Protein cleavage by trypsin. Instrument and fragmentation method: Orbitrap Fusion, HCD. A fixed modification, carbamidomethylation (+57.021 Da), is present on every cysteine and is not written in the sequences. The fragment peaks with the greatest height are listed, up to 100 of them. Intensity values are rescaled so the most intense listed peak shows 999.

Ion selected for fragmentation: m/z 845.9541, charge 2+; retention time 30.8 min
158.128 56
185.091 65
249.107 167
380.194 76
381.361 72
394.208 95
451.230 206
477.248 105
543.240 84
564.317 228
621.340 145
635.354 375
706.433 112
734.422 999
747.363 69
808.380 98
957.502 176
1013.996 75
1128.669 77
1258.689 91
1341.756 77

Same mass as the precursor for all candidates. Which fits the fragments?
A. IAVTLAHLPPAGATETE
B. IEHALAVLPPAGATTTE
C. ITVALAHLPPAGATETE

B fits best. b and y ions with a match: 2 for A, 9 for B and 2 for C.

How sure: 0.98
Ions assigned:
- 734.42: b7
- 635.35: b6
- 564.32: b5
- 451.23: b4
- 957.50: y10
- 249.11: y2
- 394.21: int PPAGA
- 1341.76: b14
- 380.19: b3
- 747.36: y8